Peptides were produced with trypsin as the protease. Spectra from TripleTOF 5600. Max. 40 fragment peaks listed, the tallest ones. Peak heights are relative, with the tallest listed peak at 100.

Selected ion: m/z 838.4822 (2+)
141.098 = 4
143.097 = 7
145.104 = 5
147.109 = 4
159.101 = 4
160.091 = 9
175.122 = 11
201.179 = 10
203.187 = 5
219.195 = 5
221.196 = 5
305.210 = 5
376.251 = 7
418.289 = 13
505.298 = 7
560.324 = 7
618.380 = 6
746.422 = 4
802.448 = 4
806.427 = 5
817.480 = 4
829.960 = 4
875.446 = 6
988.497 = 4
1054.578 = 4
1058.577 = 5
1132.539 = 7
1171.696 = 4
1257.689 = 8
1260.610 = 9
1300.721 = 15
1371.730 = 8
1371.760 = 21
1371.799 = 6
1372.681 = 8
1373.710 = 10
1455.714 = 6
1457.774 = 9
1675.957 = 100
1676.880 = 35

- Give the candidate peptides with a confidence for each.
  [iTRAQ8plex]-AELQAQLAALSTR [secure, 99%]

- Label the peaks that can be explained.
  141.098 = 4 n/a
143.097 = 7 n/a
145.104 = 5 n/a
147.109 = 4 n/a
159.101 = 4 n/a
160.091 = 9 n/a
175.122 = 11 y1
201.179 = 10 n/a
203.187 = 5 n/a
219.195 = 5 n/a
221.196 = 5 n/a
305.210 = 5 n/a
376.251 = 7 b1
418.289 = 13 n/a
505.298 = 7 b2
560.324 = 7 n/a
618.380 = 6 b3
746.422 = 4 b4
802.448 = 4 n/a
806.427 = 5 n/a
817.480 = 4 b5
829.960 = 4 parent-NH3^2+
875.446 = 6 n/a
988.497 = 4 n/a
1054.578 = 4 n/a
1058.577 = 5 y10
1132.539 = 7 n/a
1171.696 = 4 y11
1257.689 = 8 n/a
1260.610 = 9 n/a
1300.721 = 15 y12
1371.730 = 8 n/a
1371.760 = 21 n/a
1371.799 = 6 n/a
1372.681 = 8 n/a
1373.710 = 10 n/a
1455.714 = 6 n/a
1457.774 = 9 n/a
1675.957 = 100 n/a
1676.880 = 35 n/a

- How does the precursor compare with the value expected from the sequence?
  The computed m/z is 838.4858; the error is therefore -4.3 ppm.